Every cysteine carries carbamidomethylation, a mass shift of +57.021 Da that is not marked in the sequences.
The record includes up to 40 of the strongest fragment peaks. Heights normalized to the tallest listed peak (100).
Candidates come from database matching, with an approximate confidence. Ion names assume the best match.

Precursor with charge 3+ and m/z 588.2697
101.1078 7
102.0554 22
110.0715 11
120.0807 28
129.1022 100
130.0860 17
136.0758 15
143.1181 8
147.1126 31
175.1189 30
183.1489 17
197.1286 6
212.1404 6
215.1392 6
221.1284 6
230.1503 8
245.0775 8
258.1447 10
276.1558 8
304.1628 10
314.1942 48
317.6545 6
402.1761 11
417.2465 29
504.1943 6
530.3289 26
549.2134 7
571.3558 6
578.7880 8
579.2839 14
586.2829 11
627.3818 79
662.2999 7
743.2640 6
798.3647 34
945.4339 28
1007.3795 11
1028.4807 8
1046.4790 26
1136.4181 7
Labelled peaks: 175.1189 y1 +R | 304.1628 y2 +E | 417.2465 y3 +L | 530.3289 y4 +I | 627.3818 y5 +P | 314.1942 y5^2+ | 402.1761 b3 +TYH | 549.2134 b4 +M(+15.99) | 662.2999 b5 +I | 1007.3795 b8 +DDD | 504.1943 b8^2+ | 1136.4181 b9 +E | 245.0775 internal-DE | 102.0554 immonium E | 110.0715 immonium H | 136.0758 immonium Y
Peptide: TYHM(+15.99)IDDDEPILER
Probability correct: 99%
Other contenders: none
PTMs: oxidation on M4
Calculated mass: 1761.7880 Da
Precursor error: -0.4 ppm
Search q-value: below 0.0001
Residues whose order the peaks leave open: T1-H3

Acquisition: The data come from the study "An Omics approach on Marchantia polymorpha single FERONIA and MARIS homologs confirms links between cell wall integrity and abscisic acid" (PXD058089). Sample organism: Marchantia polymorpha. Sample conditions: run type: fraction series; material: thallus with rhizoids; pooled conditions: Tak-1, Tak-2, Mpfer-1, Mpmri-1; extract: strong cation exchange fractionation; fraction: SCX fraction 8. Digest: trypsin. The instrument was Q Exactive Plus, and the fragmentation method was HCD.